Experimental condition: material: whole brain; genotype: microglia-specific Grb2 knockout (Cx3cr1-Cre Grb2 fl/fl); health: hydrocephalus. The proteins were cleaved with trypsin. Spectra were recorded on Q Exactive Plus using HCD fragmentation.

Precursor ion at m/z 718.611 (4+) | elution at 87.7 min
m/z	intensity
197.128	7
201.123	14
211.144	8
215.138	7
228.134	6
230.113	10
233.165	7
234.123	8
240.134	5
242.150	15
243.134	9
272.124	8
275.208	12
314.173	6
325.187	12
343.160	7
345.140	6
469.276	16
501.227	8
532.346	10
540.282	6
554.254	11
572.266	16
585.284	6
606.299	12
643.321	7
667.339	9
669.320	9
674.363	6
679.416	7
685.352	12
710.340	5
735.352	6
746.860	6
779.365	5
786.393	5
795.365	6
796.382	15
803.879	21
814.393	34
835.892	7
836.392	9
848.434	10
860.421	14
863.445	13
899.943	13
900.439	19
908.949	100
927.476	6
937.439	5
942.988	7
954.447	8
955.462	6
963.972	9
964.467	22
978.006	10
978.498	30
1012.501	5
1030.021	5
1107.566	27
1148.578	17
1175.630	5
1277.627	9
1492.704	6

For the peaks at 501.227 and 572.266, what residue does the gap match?
Difference 71.039, in line with alanine (A) (residue mass 71.037).

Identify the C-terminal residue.
K = lysine.

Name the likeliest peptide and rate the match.
TQDGVALEIQPLNSQEGLDSEDKEKK - 99%

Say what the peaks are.
mz,ion
908.949,y16(2+)
814.393,b8
964.467,y17-NH3(2+)
803.879,y14(2+)
900.439,y16-NH3(2+)
1148.578,y10
572.266,b6
242.150,int(IQ)
796.382,b8-H2O
860.421,y15(2+)
899.943,y16-H2O(2+)
863.445,y7
685.352,b7
275.208,y2
325.187,int(PLN)
606.299,y16(3+)
554.254,b6-H2O
230.113,b2
532.346,y4
1277.627,y11
963.972,y17-H2O(2+)
243.134,int(LE)
667.339,b7-H2O
669.320,int(PLNSQE)
501.227,b5
211.144,int(PL)
272.124,int(DGV)
343.160,int(DGVA)
215.138,int(LE-CO)
314.173,int(ALE)
927.476,b9
746.860,y13(2+)
228.134,int(LN)
1492.704,y13
795.365,y14-NH3(2+)
345.140,b3
786.393,a8

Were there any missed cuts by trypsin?
Missed cleavage count: 2; located after K23 and K25.